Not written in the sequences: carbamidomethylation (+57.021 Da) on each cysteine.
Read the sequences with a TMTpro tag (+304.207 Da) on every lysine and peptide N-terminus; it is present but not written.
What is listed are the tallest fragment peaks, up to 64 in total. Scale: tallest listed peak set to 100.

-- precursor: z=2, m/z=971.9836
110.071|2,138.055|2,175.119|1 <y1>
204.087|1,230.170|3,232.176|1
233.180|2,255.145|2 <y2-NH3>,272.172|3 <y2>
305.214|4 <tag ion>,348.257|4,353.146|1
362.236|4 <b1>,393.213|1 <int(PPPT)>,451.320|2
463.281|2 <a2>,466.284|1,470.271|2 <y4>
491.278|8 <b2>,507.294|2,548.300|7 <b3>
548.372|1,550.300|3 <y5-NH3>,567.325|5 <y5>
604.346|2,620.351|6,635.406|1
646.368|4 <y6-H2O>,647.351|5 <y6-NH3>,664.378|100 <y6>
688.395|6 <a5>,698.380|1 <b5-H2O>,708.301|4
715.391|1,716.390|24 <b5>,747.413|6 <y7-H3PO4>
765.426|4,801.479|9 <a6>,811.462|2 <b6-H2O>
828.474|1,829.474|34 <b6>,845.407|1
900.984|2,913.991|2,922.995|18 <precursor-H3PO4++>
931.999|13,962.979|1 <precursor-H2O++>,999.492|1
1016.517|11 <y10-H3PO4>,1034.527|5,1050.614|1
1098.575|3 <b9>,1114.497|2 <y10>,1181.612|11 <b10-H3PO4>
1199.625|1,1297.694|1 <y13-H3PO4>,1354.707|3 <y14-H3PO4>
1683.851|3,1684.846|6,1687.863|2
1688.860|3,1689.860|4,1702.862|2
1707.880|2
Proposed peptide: GEGPAIPGDT[Phospho]PPPTPR
Estimated probability: 99%
Competing matches: none in contention
Modified residues: phosphorylation on T10
Elemental formula: C76[13C]7H133N20[15N]2O29P
Precursor mass error: +0.2 ppm
Matched intensity: 75%
Bonds covered: 11 of 15
Protein's organism: Homo sapiens
Precursor neutral mass: 1941.953 Da
Order not shown by the fragments: P4-A5, P7-D9, P13-T14

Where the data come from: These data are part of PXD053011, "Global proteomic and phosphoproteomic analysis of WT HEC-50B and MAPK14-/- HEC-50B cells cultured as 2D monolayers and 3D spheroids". The sample comes from Homo sapiens. The sample: strain: HEC-50B; material: cells; time: 12 days culture; extract: phosphopeptides (Fe-NTA enrichment); mixed conditions: wild type and MAPK14 knockout, 2D monolayer and 3D spheroid; fraction: 4. Proteolytic enzyme: trypsin. For these measurements the instrument was Orbitrap Exploris 480 and fragmentation was done by HCD.